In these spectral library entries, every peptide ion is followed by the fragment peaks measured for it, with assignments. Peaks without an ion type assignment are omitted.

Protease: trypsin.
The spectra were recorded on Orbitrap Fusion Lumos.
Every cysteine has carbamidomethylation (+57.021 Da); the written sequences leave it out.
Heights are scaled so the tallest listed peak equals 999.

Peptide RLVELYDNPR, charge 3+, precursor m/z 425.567
136.076	560	immonium Y
175.119	445	y1
255.145	152	y2-NH3
272.172	169	y2
369.261	208	b3
386.215	362	y3
470.308	253	a4
498.303	999	b4
501.242	500	y4
583.393	255	a5
611.387	397	b5
664.305	477	y5
Certainty: near certain, 99%

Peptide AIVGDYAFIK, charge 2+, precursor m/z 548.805
120.081	80	immonium F
129.102	64	y1-H2O
130.086	32	y1-NH3
136.076	70	immonium Y
147.113	94	y1
157.097	29	VG internal
157.134	999	a2
185.129	490	b2
235.108	36	YA internal
260.197	116	y2
272.125	55	VGD internal
336.120	86	GDY internal
350.135	42	DYA internal
382.177	87	YAF internal
407.157	178	GDYA internal
407.266	187	y3
478.303	104	y4
641.367	228	y5
756.392	120	y6
813.414	811	y7
912.482	726	y8
Certainty: near certain, 99%

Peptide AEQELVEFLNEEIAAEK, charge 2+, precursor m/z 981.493
173.091	230	a2
201.087	594	b2
240.097	427	EQ-H2O internal
243.133	266	EL internal
244.092	399	NE internal
258.108	999	EQ internal
258.142	260	y2-H2O
276.155	292	y2
329.145	642	b3
347.193	345	y3
357.176	266	LNE internal
371.193	383	QEL internal
373.136	426	NEE internal
376.186	265	VEF internal
418.229	830	y4
458.189	582	b4
486.219	394	LNEE internal
531.312	679	y5
571.266	361	b5
660.349	345	y6
903.442	268	y8
929.429	249	b8-NH3
1016.526	307	y9
1163.597	449	y10
1274.641	218	y11-H2O
1292.625	630	y11
1391.711	300	y12
1504.778	305	y13
Certainty: near certain, 99%